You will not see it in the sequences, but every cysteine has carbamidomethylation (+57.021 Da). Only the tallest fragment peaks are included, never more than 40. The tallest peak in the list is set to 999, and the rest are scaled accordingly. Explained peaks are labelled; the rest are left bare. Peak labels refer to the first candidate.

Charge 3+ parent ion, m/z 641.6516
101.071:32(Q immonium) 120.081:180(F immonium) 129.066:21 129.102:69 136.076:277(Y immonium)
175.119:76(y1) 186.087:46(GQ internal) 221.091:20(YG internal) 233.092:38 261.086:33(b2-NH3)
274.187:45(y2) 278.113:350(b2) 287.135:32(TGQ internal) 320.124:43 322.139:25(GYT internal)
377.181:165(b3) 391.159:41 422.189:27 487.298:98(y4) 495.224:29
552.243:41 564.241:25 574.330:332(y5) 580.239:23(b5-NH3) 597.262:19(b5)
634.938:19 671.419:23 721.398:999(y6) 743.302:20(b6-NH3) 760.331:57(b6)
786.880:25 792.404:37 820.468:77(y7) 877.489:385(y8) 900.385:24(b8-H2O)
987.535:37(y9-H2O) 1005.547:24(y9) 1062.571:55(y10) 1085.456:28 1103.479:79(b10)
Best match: YNVYGYTGQGVFSNVVR
Chance of being right: 0.99
Mods: none | Elemental formula: C88H127N23O26 | Precursor mass error: +0.4 ppm | Share of listed intensity explained: 88% | Cleavages seen: 13 of 16 | From protein: Serine/threonine-protein kinase PRP4 homolog (PRP4K, Q13523) | Position in protein: 687-703 | Species: Homo sapiens

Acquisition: In terms of species, the sample is from Homo sapiens. The sample: strain: HCT116; material: cells; treatment: DSP crosslinking; extract: immunoprecipitation, on-bead tryptic digest. Protease used: trypsin. Acquisition was done on Q Exactive Plus. Note that fragments of known charge are reported as if singly charged.